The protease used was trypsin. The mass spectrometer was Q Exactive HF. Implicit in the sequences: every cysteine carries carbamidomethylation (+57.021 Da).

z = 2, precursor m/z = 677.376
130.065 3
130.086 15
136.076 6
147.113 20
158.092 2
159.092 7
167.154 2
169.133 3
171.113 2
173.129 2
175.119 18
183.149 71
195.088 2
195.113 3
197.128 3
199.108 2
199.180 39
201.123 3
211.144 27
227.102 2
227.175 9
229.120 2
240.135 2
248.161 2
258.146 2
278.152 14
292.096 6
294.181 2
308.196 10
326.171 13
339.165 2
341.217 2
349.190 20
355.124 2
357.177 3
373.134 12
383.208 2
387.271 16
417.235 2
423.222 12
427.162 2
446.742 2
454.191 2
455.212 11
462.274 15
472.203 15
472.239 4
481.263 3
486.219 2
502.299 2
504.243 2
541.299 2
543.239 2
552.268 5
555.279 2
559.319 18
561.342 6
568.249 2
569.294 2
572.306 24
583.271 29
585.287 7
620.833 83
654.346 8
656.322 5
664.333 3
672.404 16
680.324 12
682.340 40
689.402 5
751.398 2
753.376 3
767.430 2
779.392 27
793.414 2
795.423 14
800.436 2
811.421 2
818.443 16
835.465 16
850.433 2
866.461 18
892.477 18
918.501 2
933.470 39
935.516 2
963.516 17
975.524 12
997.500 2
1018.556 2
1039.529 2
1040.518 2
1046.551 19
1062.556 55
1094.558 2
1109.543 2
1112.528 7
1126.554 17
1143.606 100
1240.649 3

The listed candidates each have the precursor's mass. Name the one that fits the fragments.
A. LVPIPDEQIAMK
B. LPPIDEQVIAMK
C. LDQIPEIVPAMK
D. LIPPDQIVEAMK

The answer is B, LPPIDEQVIAMK.

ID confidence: near certain
Annotated peaks:
147.113	y1
278.152	y2
349.190	y3
462.274	y4
561.342	y5
689.402	y6
818.443	y7
933.470	y8
1046.551	y9
1143.606	y10
572.306	y10^2+
1240.649	y11
620.833	y11^2+
211.144	b2
308.196	b3
793.414	b7
892.477	b8
130.086	y1-NH3
800.436	y7-H2O
183.149	a2
195.113	internal PP
201.123	internal ID-CO
229.120	internal ID
326.171	internal PID
339.165	internal EQV-H2O
341.217	internal QVI
355.124	internal DEQ-H2O
357.177	internal EQV
373.134	internal DEQ
423.222	internal PPID
455.212	internal PIDE
472.203	internal DEQV
486.219	internal IDEQ
552.268	internal PPIDE
583.271	internal PIDEQ
680.324	internal PPIDEQ
682.340	internal PIDEQV